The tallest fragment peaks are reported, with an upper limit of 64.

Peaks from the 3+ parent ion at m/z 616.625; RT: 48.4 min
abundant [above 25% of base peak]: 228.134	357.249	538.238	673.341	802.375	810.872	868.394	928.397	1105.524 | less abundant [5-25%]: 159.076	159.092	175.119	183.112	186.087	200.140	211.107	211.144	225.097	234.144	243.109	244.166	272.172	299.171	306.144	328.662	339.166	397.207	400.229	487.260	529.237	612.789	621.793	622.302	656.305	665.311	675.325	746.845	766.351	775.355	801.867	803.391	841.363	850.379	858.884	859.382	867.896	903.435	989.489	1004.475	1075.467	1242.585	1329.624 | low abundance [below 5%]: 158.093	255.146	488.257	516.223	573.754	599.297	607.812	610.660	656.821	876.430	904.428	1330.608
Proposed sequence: LNAGYSHTTTEWSQPR
Match confidence: 99%
Close rivals: none
Monoisotopic mass: 1846.8598 Da; Intensity explained: 60%; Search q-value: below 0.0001; Precursor neutral mass: 1846.853 Da; Order not shown by the fragments: none
Fragment annotation:
228.134 → b2
810.872 → y14(2+)
868.394 → y15(2+)+i
802.375 → y6
673.341 → y5
1105.524 → y9
487.260 → y4
867.896 → y15(2+)
1004.475 → y8
775.355 → y13(2+)
272.172 → y2
859.382 → y15-NH3(2+)
903.435 → y7
211.107 → b2-NH3
159.092 → imm(W)
801.867 → y14-H2O(2+)
200.140 → a2
621.793 → y10(2+)
665.311 → y11(2+)
612.789 → y10-H2O(2+)
175.119 → y1
858.884 → y15-H2O(2+)
746.845 → y12(2+)
766.351 → y13-H2O(2+)
225.097 → int. SH
186.087 → int. NA
400.229 → y3
1329.624 → y11
299.171 → b3
339.166 → b4-NH3
328.662 → y5-NH3(2+)
1242.585 → y10
243.109 → int. NAG
158.093 → y1-NH3
255.146 → y2-NH3

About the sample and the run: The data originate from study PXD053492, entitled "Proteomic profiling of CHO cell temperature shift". The sample was taken from Cricetulus griseus. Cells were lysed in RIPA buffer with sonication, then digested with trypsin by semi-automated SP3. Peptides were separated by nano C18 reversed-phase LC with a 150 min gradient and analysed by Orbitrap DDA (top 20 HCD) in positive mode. Recorded for this sample: strain: CHO-K1 (monoclonal antibody producing); material: cells; medium: SFM-II; treatment: 37 °C (no shift). Proteolytic enzyme: trypsin. Recorded with HCD fragmentation (instrument: Orbitrap Eclipse).